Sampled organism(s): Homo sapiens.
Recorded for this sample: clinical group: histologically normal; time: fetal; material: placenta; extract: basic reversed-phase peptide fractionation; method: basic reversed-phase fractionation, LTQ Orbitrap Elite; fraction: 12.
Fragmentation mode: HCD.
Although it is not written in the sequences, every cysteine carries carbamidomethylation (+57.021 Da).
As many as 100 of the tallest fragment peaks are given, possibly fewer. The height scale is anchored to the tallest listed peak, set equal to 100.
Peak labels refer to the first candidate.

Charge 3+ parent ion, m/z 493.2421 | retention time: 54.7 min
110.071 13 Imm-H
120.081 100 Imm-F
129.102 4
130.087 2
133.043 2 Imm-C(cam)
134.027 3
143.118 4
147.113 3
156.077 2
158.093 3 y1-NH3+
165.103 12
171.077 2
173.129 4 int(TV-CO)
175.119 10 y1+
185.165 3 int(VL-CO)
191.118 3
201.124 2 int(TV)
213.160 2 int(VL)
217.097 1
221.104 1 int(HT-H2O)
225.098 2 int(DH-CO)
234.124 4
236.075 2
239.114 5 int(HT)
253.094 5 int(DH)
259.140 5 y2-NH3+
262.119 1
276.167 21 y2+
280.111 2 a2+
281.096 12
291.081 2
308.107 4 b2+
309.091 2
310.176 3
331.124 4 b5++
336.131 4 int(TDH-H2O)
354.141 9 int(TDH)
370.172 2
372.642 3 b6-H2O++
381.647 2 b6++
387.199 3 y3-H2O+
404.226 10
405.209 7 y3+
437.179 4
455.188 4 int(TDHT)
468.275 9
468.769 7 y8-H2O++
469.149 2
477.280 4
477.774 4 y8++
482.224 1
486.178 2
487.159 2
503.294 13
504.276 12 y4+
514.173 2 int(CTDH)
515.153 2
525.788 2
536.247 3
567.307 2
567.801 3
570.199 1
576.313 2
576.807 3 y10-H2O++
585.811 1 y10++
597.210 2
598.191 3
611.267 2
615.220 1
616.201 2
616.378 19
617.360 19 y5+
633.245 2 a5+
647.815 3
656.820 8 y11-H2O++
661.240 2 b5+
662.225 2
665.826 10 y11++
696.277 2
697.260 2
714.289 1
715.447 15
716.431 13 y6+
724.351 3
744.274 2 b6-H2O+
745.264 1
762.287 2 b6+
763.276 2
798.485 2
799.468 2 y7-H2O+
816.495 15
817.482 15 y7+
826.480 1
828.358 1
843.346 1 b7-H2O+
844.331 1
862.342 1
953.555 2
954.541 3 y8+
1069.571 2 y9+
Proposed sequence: FCTDHTVLVQ(deam)TR
Chance of being right: 0.99
Lower-ranked matches: nothing close
Elemental formula: C63H100N18O21S
Theoretical neutral mass: 1476.7031 Da
Precursor mass error: +0.9 ppm
Matched intensity: 61%
Cleavages seen: 11 of 11
Protein match: Fibronectin (FN1, P02751)
Protein positions: 400-411
Species: Homo sapiens